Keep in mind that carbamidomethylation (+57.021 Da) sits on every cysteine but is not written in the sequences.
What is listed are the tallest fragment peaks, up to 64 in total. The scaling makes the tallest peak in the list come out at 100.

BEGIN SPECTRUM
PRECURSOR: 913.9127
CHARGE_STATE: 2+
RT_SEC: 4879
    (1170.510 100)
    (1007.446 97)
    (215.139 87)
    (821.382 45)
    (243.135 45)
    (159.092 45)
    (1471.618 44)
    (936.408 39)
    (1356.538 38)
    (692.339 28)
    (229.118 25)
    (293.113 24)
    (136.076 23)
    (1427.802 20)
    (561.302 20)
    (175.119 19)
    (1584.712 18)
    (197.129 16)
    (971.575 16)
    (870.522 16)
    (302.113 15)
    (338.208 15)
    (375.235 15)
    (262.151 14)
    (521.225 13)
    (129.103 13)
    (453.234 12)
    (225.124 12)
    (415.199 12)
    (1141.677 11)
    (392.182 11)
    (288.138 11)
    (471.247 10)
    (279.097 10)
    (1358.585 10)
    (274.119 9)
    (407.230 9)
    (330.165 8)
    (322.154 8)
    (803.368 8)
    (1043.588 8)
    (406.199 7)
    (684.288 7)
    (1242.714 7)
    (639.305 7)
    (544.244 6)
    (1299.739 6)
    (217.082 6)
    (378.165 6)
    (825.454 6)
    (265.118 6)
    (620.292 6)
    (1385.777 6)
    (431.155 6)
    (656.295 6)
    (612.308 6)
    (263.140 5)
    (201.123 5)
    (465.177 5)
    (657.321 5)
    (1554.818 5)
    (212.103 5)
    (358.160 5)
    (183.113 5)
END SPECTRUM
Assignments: 136.076 -> immonium Y, 159.092 -> immonium W, 175.119 -> y1, 183.113 -> int(IS-18), 201.123 -> int(IS), 215.139 -> a2, 225.124 -> b2-18, 229.118 -> int(LD), 243.135 -> b2, 262.151 -> y2, 274.119 -> int(DW-28), 302.113 -> int(DW), 330.165 -> int(EIS), 338.208 -> b3-18, 375.235 -> y3, 415.199 -> int(LDW), 453.234 -> b4-18, 465.177 -> int(DWY), 471.247 -> b4, 561.302 -> y5, 657.321 -> b5, 692.339 -> y6, 803.368 -> y7-18, 821.382 -> y7, 936.408 -> y8, 1007.446 -> y9, 1170.510 -> y10, 1471.618 -> y12, 1584.712 -> y13
Best candidate: EILDWYADEMGEISR (fairly high)
Molecular formula: C80H119N19O28S
Precursor error: -4.6 ppm
Share of listed intensity explained: 69%
Bond coverage: 12 of 14
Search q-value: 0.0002
Measured neutral mass: 1825.811 Da
Residues whose order the peaks leave open: E1-I2, G11-E12

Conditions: The sample under study is from Dreissena polymorpha. Proteolytic enzyme: trypsin. Measured on Q Exactive.